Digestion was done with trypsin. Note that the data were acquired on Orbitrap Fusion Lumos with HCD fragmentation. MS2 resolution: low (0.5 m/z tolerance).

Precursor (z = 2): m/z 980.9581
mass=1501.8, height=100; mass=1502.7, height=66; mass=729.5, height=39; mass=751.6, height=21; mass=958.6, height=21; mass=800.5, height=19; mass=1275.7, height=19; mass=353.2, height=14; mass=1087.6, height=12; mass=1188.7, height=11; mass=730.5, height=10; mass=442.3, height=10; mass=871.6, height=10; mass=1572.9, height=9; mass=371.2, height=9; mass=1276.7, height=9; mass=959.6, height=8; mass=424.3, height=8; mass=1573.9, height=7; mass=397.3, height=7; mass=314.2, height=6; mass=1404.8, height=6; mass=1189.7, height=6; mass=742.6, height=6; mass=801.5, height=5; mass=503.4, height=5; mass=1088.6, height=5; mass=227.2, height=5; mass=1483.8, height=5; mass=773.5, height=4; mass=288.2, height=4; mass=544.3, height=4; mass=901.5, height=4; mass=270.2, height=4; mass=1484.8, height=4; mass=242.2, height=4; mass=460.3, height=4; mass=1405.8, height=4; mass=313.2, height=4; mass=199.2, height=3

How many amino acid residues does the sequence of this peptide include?
It has 19 residues.

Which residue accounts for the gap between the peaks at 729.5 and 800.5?
Between the peaks lies a gap of 71.0, matching alanine (A), for which the residue mass is 71.0.

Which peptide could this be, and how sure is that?
ESATAPESTESAAPESQLR
Assignment confidence: 99%

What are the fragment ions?
  503.4 y4
  729.5 y6
  800.5 y7
  871.6 y8
  958.6 y9
  1087.6 y10
  544.3 y10^2
  1188.7 y11
  1275.7 y12
  1404.8 y13
  1501.8 y14
  751.6 y14^2
  1572.9 y15
  460.3 b5
  773.5 b8
  1483.8 y14-H2O
  742.6 y14-H2O^2
  199.2 b2-H2O
  270.2 b3-H2O
  371.2 b4-H2O
  442.3 b5-H2O
  730.5 y6+i
  801.5 y7+i
  959.6 y9+i
  1088.6 y10+i
  1189.7 y11+i
  1276.7 y12+i
  1405.8 y13+i
  1502.7 y14+i
  1573.9 y15+i

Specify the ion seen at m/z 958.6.
m/z: 958.6 | Ion: y9 | Description: the last 9 residues (SAAPESQLR), charge 1+

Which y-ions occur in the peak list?
y4, y6, y7, y8, y9, y10, y11, y12, y13, y14 and y15.

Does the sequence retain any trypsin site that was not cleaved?
Count: 0.